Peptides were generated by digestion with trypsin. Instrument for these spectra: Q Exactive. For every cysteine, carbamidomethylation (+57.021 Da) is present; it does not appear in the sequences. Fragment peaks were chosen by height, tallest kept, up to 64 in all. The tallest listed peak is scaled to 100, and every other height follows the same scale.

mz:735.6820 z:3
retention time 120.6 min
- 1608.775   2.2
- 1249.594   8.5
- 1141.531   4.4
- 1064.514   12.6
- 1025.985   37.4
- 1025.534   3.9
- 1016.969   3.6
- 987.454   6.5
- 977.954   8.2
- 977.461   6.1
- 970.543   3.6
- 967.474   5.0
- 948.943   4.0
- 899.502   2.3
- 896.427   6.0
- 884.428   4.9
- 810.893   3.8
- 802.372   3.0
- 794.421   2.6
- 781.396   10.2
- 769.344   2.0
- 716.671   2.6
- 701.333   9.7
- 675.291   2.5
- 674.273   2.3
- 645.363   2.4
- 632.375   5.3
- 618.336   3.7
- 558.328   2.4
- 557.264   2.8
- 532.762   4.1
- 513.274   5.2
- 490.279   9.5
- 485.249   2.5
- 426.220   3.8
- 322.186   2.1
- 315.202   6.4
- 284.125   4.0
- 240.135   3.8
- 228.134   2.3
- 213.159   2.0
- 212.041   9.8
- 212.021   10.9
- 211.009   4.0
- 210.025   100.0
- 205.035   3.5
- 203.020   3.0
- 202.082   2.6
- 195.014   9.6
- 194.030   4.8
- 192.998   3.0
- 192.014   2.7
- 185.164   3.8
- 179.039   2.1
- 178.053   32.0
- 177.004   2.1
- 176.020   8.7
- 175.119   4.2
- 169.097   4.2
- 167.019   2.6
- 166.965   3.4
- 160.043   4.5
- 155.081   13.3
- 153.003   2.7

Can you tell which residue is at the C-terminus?
Arginine, i.e. R.

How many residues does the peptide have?
The peptide is 22 residues long.

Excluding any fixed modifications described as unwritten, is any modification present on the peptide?
No.

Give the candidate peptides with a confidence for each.
GPPGEFGGEKGGAPADYQPAFR, 0.99

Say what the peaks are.
- b2, 155.08
- y1, 175.12
- APA internal, 240.14
- PGE internal, 284.13
- y2, 322.19
- y4, 490.28
- y9(2+), 532.76
- y5, 618.34
- y21(3+), 716.67
- y6, 781.40
- y16-17(2+), 802.37
- y16(2+), 810.89
- y17(2+), 884.43
- y7, 896.43
- y18(2+), 948.94
- y8, 967.47
- y19(2+), 977.46
- y20-18(2+), 1016.97
- y20(2+), 1025.99
- y9, 1064.51
- b13, 1141.53
- y12, 1249.59